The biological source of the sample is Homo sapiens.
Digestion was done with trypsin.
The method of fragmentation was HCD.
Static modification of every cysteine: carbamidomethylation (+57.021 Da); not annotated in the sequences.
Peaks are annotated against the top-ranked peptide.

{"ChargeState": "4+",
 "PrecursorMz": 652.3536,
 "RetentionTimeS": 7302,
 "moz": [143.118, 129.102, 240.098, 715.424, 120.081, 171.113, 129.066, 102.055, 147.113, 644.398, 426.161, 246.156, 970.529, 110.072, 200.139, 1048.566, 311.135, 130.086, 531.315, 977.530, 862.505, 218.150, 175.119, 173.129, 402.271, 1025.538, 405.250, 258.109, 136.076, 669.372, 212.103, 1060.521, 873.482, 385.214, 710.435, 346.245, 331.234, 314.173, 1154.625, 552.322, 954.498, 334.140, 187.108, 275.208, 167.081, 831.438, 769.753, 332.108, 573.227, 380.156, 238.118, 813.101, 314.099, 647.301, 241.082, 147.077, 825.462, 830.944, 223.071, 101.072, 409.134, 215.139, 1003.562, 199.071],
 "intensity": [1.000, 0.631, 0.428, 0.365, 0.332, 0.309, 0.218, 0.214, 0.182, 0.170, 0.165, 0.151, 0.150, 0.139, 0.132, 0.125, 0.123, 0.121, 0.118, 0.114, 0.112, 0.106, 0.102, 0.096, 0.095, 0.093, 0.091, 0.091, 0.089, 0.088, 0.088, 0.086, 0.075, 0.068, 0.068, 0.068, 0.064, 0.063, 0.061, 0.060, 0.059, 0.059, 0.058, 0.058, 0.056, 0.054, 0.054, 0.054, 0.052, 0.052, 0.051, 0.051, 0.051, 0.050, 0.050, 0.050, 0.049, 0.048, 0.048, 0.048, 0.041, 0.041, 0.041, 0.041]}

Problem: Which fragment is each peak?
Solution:
147.113: y1
275.208: y2
346.245: y3
710.435: y7
825.462: y8
954.498: y9
1025.538: y10
385.214: y11(3+)
1003.562: y19(2+)
769.753: y22(3+)
171.113: b2
129.102: y1-18
130.086: y1-17
143.118: a2
314.099: int ESD-18
314.173: int AEL
332.108: int ESD
101.072: imm Q
102.055: imm E
110.072: imm H

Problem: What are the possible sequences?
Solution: {"GLESDVAELRAQLAKAEDGHAVAKK": "99%"}

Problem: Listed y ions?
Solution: y1, y2, y3, y7, y8, y9, y10, y11, y19 and y22.

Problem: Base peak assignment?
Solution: Identity of m/z 143.118: a2 - the first 2 residues (GL), charge 1+, minus CO.

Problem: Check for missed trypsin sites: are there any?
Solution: Number missed: 3, directly after R10, K15 and K24.

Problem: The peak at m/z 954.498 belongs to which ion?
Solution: mz=954.498; ion=y9; description=the last 9 residues (EDGHAVAKK), charge 1+